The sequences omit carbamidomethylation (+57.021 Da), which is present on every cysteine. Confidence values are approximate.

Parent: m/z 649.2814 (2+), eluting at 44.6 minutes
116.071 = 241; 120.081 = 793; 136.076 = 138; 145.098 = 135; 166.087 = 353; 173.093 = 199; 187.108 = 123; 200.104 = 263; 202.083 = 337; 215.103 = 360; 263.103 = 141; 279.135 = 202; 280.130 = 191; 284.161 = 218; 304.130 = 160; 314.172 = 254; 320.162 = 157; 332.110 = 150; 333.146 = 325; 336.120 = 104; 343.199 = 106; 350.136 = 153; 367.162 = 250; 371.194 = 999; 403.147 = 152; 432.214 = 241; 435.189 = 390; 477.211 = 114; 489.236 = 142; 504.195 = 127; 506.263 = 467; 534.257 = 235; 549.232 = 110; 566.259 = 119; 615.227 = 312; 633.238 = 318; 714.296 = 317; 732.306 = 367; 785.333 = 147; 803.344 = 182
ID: ATN[Deamidated]DTEVAQSNF (95%)
PTMs: deamidation on N3
Share of listed intensity explained: 52%
Neutral mass: 1296.548 Da
Fragment assignments:
m/z 120.08: imm F
m/z 732.31: b7
m/z 166.09: y1
m/z 202.08: int SN
m/z 633.24: b6
m/z 714.30: b7-H2O
m/z 615.23: b6-H2O
m/z 200.10: int AQ
m/z 367.16: y3
m/z 173.09: b2
m/z 280.13: y2
m/z 803.34: b8
m/z 350.14: y3-NH3
m/z 403.15: b4
m/z 332.11: int TN[Deamidated]D
m/z 785.33: b8-H2O
m/z 263.10: y2-NH3
m/z 145.10: a2
m/z 504.20: b5
m/z 566.26: y5
m/z 477.21: y4-H2O
m/z 549.23: y5-NH3

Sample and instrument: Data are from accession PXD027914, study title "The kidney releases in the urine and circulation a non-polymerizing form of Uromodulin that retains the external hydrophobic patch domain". The sample was obtained from Homo sapiens. The sample: method: Orbitrap Fusion Lumos, chymotrypsin digest, EThcD. Protein digestion was performed with chymotrypsin. Peptide fragmentation: HCD.